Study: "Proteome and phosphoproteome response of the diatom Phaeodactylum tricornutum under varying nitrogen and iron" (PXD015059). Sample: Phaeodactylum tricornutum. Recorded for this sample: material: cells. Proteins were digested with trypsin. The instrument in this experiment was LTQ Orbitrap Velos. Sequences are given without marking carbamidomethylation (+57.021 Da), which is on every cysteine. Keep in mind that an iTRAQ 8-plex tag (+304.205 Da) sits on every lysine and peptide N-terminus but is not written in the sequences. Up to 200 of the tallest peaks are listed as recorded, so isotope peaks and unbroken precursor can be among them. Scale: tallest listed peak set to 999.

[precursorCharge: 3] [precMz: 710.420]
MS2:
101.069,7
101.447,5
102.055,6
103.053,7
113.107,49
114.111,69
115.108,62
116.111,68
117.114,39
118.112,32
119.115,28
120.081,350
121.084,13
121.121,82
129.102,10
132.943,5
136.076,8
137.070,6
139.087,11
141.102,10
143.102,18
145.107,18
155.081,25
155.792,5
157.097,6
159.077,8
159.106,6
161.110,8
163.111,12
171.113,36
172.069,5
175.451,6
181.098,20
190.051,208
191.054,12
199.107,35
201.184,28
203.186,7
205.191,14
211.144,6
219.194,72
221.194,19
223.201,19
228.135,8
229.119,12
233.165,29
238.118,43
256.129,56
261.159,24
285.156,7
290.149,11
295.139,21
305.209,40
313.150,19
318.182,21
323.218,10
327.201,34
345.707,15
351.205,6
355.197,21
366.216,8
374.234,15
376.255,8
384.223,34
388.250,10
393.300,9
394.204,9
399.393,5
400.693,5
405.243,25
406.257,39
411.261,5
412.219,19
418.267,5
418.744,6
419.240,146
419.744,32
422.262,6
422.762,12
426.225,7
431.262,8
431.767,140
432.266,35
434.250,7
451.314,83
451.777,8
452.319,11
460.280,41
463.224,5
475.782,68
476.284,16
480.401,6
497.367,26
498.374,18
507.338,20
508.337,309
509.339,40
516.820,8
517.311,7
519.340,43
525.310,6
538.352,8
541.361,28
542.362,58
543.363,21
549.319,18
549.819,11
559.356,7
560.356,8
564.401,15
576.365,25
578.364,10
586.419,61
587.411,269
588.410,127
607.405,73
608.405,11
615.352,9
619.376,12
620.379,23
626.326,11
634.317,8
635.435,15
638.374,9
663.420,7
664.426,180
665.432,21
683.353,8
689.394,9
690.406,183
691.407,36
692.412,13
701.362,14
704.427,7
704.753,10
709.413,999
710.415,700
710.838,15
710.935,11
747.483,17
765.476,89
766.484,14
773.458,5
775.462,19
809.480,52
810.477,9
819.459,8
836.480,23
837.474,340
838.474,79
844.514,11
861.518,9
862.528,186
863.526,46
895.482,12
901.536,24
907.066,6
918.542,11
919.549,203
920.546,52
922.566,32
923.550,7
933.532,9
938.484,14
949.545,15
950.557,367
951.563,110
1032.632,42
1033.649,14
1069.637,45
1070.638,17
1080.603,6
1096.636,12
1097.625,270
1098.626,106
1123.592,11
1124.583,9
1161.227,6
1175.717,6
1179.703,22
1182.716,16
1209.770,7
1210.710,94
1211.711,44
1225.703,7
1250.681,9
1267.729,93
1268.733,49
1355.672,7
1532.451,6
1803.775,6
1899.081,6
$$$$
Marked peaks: 451.314 y1 +K, 508.337 y2 +G, 607.405 y3 +V, 664.426 y4 +G, 765.476 y5 +T, 862.528 y6 +P, 431.767 y6++, 919.549 y7 +G, 460.280 y7++, 1032.632 y8 +L, 516.820 y8++, 1179.703 y9 +F, 406.257 b1 +T, 519.340 b2 +L, 576.365 b3 +G, 690.406 b4 +N, 837.474 b5 +F, 950.557 b6 +L, 1097.625 b7 +F, 1210.710 b8 +L, 1267.729 b9 +G, 374.234 y5-H2O++, 844.514 y6-H2O, 422.762 y6-H2O++, 901.536 y7-H2O, 819.459 b5-H2O, 933.532 b6-NH3, 1080.603 b7-NH3, 809.480 a5, 922.566 a6, 1069.637 a7, 1182.716 a8, 704.753 parent-NH3+++, 129.102 int. GV-CO, 155.081 int. GP, 157.097 int. GV, 159.077 int. TG, 171.113 int. LG, 172.069 int. GN, 181.098 int. PT-H2O, 199.107 int. PT, 233.165 int. FL-CO, 238.118 int. GPT-H2O, 256.129 int. GPT, 261.159 int. FL, 285.156 int. LGN, 313.150 int. GPTG, 318.182 int. FLG, 355.197 int. PTGV, 412.219 int. PTGVG, 431.262 int. LFLG, 305.209 tag ion, 113.107 reporter ion, 114.111 reporter ion, 115.108 reporter ion, 116.111 reporter ion, 117.114 reporter ion, 118.112 reporter ion, 119.115 reporter ion, 121.121 reporter ion, 432.266 y6++ 13C, 452.319 y1 13C, 509.339 y2 13C, 608.405 y3 13C, 665.432 y4 13C, 691.407 b4 13C, 692.412 b4 13C2, 766.484 y5 13C, 810.477 a5 13C, 838.474 b5 13C, 863.526 y6 13C, 920.546 y7 13C, 951.563 b6 13C, 1070.638 a7 13C, 1098.626 b7 13C, 1211.711 b8 13C, 1268.733 b9 13C
Best match: TLGNFLFLGPTGVGK
Confidence: 99%
Modified residues: only the fixed ones | Backbone bonds with an ion: 14 of 14 | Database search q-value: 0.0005 | Source protein: Uncharacterized protein (PHATRDRAFT_26173, B7FUC8) | Location: 452-466 | Species: Phaeodactylum tricornutum